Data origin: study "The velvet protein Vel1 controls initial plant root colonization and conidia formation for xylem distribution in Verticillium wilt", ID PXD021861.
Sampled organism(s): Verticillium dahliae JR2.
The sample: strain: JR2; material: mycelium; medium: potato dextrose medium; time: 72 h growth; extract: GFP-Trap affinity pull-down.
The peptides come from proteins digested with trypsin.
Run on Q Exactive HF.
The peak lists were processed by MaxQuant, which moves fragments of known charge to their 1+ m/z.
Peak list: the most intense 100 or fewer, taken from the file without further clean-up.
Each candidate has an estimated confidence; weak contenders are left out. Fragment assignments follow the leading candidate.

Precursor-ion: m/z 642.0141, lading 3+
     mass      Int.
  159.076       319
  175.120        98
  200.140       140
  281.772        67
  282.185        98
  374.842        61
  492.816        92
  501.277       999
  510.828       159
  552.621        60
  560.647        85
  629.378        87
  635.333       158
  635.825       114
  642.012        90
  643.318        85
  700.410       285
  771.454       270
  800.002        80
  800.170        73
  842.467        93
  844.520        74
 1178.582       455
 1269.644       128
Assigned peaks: 175.120 [y1+ +R] | 501.277 [y5+] | 629.378 [y6+ +K] | 700.410 [y7+ +A] | 771.454 [y8+ +A] | 1269.644 [y14+] | 635.333 [y14++] | 159.076 [b2+ +SA] | 642.012 [precursor+++] | 200.140 [internal-AK]
Proposed peptide: SASPLAKPDGSAAAAKPAASR
How sure: 90%
Modifications: none
Molecular formula: C81H138N26O28
Theoretical neutral mass: 1923.0174 Da
Mass error: +1.6 ppm
Backbone bonds with an ion: 7 of 20
Residues the ladder does not order: S1-A2, S3-K7, P8-A13, P17-S20